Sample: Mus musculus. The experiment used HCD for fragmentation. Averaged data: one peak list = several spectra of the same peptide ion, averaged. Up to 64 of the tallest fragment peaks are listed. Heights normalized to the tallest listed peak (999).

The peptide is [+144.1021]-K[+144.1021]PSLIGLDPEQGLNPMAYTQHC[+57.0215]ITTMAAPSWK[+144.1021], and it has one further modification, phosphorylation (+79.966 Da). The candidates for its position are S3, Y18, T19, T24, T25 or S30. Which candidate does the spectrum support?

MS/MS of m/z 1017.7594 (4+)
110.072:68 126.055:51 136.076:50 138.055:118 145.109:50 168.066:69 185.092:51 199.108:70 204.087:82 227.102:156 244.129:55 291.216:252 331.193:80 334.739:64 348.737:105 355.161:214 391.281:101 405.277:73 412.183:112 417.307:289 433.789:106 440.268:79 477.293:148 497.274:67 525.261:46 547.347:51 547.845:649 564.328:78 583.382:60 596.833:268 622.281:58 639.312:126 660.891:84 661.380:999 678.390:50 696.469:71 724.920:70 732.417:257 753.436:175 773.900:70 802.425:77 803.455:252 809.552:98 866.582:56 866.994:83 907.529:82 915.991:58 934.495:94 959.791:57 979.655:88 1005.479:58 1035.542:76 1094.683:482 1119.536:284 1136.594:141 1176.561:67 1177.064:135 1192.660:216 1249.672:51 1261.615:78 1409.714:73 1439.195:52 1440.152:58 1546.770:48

The peptide is [+144.1021]-K[+144.1021]PS[+79.9663]LIGLDPEQGLNPMAYTQHC[+57.0215]ITTMAAPSWK[+144.1021]; the site is S3. A fit to b8++ at 596.833, b5 at 907.529 and b8 at 1192.660 is obtained with S3 and not with Y18. Judged by b8++ at 596.833, b5 at 907.529 and b8 at 1192.660, the fit is to S3 and not to T19. b8++ at 596.833, y18++ at 1119.536 and b8 at 1192.660 will fit S3 but will not fit T24.

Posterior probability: 0.99
Peaks accounted for:
imm H 110.07
imm Y 136.08
cleaved tag 145.11
internal PS 185.09
internal PE-CO 199.11
internal PE 227.10
y1 291.22
y4++ 331.19
b4-H3PO4++ 348.74
internal PEQ 355.16
b5-H3PO4++ 405.28
internal PEQG 412.18
b1 417.31
b6-H3PO4++ 433.79
y2 477.29
internal PEQGL 525.26
b8-H3PO4++ 547.85
y3 564.33
b3-H3PO4 583.38
b8++ 596.83
internal PEQGLN 639.31
b10-H3PO4++ 660.89
y4 661.38
b4-H3PO4 696.47
b11-H3PO4++ 724.92
y5 732.42
b12-H3PO4++ 753.44
b11++ 773.90
b12++ 802.43
y6 803.46
b5-H3PO4 809.55
b6-H3PO4 866.58
b14-H3PO4++ 866.99
b5 907.53
b14++ 915.99
y7 934.50
b7-H3PO4 979.66
y16++ 1005.48
y8 1035.54
b8-H3PO4 1094.68
y18++ 1119.54
y9 1136.59
y19++ 1176.56
y19++ isotope 1177.06
b8 1192.66
y10 1249.67
y11 1409.71